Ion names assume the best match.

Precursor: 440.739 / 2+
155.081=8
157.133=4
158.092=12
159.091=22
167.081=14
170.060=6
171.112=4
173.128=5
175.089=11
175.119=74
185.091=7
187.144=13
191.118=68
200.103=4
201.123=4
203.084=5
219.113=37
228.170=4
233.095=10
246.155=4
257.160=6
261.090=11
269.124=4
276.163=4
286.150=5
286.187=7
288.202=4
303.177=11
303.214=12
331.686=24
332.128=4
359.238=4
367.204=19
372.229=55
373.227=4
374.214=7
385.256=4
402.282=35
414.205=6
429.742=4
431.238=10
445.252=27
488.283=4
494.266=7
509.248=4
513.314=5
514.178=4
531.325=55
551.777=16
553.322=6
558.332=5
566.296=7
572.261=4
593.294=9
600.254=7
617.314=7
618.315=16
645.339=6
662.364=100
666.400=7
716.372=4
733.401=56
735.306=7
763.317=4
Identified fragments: 175.119: y1+ | 303.214: y2+ | 402.282: y3+ | 531.325: y4+ | 662.364: y5+ | 331.686: y5++ | 733.401: y6+ | 367.204: y6++ | 219.113: b2+ | 158.092: y1-NH3+ | 286.187: y2-NH3+ | 385.256: y3-NH3+ | 513.314: y4-H2O+ | 257.160: y4-H2O++ | 645.339: y5-NH3+ | 716.372: y6-NH3+ | 191.118: a2+ | 175.089: internal AM-CO | 203.084: internal AM | 228.170: internal VK | 233.095: internal ME-CO | 261.090: internal ME | 332.128: internal AME
Putative peptide: FAMEVKR
Estimated confidence: 99%
Also possible: nothing close
Mods: none; Elemental formula: C39H65N11O10S; Matched intensity: 61%; Cleavages seen: 6 of 6; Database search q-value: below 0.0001; From protein: Glutathione S-transferase family protein (SPO0953, Q5LUU9)
Probable co-eluting peptide: ERPGC[Carbamidomethyl]YIAQAR (3+, m/z 440.89): 246.155: y2+ | 286.150: b2+ | 374.214: y3+ | 445.252: y4+ | 558.332: y5+ | 600.254: b5+ | 763.317: b6+

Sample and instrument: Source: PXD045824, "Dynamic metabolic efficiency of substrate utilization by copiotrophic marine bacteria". The study's record names Alteromonas macleodii and Ruegeria pomeroyi DSS-3. Sample conditions: strain: DSS-3; material: cells; medium: acetate. The enzyme used for digestion was trypsin. The mass spectrometer was Orbitrap Fusion.